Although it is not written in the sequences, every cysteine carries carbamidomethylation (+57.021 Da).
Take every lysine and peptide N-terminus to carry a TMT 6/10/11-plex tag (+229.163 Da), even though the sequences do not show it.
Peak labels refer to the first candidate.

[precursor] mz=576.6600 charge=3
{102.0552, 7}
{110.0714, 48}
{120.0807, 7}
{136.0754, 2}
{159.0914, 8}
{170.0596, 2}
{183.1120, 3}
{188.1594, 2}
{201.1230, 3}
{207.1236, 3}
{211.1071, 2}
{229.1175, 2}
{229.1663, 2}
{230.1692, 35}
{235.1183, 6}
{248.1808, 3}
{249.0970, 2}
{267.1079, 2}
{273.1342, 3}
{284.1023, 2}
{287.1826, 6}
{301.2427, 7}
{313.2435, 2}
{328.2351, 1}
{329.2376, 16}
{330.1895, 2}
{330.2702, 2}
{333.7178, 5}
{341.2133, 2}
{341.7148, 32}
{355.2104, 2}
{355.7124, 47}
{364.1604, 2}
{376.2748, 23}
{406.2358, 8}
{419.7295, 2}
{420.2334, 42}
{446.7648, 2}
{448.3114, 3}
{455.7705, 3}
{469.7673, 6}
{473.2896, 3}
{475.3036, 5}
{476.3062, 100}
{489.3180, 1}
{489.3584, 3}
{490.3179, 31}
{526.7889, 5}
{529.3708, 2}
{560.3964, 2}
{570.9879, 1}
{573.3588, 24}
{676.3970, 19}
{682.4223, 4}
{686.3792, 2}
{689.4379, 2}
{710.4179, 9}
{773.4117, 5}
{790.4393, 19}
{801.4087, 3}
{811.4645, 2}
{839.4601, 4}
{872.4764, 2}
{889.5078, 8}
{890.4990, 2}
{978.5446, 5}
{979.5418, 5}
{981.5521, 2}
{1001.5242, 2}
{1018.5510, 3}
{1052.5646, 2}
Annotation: 376.2748: y1 | 490.3179: y2 | 676.3970: y3 | 790.4393: y4 | 889.5078: y5 | 1018.5510: y6 | 329.2376: b1 | 476.3062: b2 | 573.3588: b3 | 710.4179: b4 | 355.7124: b4^2 | 839.4601: b5 | 420.2334: b5^2 | 469.7673: b6^2 | 1052.5646: b7 | 526.7889: b7^2 | 473.2896: y2-17 | 330.1895: y3-17^2 | 773.4117: y4-17 | 872.4764: y5-17 | 1001.5242: y6-17 | 301.2427: a1 | 448.3114: a2 | 682.4223: a4 | 811.4645: a5 | 570.9879: precursor-17^3 | 201.1230: internal EV-28 | 207.1236: internal PH-28 | 211.1071: internal EV-18 | 229.1175: internal EV | 235.1183: internal PH | 249.0970: internal HE-18 | 267.1079: internal HE | 364.1604: internal PHE | 102.0552: Imm-E | 110.0714: Imm-H | 120.0807: Imm-F | 159.0914: Imm-W | 230.1692: tag ion
Best hit: VFPHEVNWNK [0.99]
Molecular formula: C76[13C]8H124N18[15N]2O19 | Calculated mass: 1726.9561 Da | Mass error: +1.2 ppm | Matched intensity: 81% | Bonds covered: 9 of 9 | Protein: General transcription factor 3C polypeptide 1 (GTF3C1, Q12789) | Protein positions: 2096-2105 | Taxon: Homo sapiens | Neutral mass: 1726.958 Da | Stretches of unproven order: none

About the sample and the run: The biological material was derived from Homo sapiens. Cells lysed in RapiGest/HEPES, reduced (DTT), alkylated (iodoacetamide), two-step trypsin digestion, iST desalting, TMT-10plex labelling, high-pH reversed-phase fractionation; nanoLC C18 on Q Exactive Plus, DDA top-10. The sample: strain: A549; material: cells; time: 3 days after transfection; medium: DMEM with 10% fetal calf serum; mixed conditions: siControl and siKMT9alpha knock-down, 4 replicates each. The digestion used trypsin. Fragmentation technique: HCD.